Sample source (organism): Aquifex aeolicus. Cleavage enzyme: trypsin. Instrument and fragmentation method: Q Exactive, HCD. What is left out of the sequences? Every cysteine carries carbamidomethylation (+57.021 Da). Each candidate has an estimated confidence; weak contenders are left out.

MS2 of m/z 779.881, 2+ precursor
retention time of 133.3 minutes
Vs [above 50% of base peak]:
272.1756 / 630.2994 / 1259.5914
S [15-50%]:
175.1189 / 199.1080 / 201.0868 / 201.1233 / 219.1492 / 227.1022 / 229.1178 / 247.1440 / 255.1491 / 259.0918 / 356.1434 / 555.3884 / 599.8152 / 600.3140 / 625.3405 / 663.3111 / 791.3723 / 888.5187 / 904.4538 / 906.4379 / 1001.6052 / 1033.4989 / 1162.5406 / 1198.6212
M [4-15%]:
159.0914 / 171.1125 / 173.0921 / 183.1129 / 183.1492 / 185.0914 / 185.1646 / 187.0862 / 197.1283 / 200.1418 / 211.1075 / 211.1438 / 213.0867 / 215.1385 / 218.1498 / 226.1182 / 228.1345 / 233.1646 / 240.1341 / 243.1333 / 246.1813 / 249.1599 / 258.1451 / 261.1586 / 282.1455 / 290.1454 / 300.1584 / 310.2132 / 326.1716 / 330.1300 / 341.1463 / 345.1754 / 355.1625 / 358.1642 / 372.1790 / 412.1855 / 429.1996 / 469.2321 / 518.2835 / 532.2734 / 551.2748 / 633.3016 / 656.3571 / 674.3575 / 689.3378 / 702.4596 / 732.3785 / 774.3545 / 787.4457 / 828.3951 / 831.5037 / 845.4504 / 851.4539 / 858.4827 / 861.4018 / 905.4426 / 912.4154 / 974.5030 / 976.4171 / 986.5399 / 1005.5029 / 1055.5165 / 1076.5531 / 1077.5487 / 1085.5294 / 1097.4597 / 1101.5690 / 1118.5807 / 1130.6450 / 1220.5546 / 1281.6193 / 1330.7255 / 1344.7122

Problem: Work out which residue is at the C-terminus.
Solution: It is arginine (R).

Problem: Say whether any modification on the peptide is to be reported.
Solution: No, none to report.

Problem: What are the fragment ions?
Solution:
- 175.1189: y1 +R
- 290.1454: y2 +D
- 532.2734: y4 +LE
- 663.3111: y5 +M
- 791.3723: y6 +Q
- 904.4538: y7 +I
- 1033.4989: y8 +E
- 1162.5406: y9 +E
- 1259.5914: y10 +P
- 630.2994: y10^2
- 272.1756: a2
- 356.1434: internal PEE
- 372.1790: internal EEI
- 469.2321: internal IPEE
- 159.0914: imm(W)

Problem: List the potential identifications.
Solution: {"WIPEEIQMLEDR": 0.99}

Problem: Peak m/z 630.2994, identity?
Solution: m/z 630.2994 is y10^2: the last 10 residues (PEEIQMLEDR), charge 2+.

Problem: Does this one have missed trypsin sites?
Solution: It has none.

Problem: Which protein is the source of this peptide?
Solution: Ribonucleoside-diphosphate reductase subunit beta (nrdB, O67475), residues 60 to 71.

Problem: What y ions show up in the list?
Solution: y1, y2, y4, y5, y6, y7, y8, y9 and y10.